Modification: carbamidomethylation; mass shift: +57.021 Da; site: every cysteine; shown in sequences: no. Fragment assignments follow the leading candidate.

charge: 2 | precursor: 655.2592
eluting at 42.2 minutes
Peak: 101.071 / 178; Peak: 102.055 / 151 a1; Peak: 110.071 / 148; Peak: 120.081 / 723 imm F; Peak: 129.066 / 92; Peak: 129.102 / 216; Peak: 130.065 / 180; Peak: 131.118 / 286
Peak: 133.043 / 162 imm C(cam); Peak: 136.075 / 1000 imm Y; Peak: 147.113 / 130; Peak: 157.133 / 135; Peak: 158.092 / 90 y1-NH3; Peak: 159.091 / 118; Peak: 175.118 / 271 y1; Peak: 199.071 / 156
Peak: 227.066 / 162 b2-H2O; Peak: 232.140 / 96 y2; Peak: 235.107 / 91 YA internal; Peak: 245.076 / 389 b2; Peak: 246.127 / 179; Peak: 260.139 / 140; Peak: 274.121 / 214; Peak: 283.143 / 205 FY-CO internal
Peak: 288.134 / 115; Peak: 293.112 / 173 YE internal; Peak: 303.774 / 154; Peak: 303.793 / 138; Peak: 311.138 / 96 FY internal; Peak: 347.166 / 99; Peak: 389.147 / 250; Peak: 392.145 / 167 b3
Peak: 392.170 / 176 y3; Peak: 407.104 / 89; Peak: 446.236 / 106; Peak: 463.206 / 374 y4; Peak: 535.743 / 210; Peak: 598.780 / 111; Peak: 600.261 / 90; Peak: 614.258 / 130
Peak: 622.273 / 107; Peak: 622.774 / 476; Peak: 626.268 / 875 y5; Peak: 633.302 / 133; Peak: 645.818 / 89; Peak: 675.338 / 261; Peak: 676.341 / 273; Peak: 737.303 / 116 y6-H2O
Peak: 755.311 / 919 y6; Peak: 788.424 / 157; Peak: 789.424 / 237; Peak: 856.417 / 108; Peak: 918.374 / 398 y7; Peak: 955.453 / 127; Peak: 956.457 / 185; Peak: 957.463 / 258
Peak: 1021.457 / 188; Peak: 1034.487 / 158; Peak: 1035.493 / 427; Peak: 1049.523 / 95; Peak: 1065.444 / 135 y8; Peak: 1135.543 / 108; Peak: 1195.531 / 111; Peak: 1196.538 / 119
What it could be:
  EDFYEYACGR - 0.99
Explained intensity: 48%
Measured neutral mass: 1308.504 Da
Specificity: one end was not made by the enzyme

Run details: The sample is from Actinia fragacea. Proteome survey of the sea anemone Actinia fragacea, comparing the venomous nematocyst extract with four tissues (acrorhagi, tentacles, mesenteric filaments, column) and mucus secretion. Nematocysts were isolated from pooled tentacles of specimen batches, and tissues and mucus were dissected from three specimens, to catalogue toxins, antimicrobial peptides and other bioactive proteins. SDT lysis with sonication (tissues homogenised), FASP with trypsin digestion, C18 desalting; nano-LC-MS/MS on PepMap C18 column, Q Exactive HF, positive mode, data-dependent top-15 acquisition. Recorded for this sample: extract: SDT buffer protein extract, trypsin digest. Digested with trypsin. The measurements used Q Exactive HF as the mass spectrometer and HCD for fragmentation.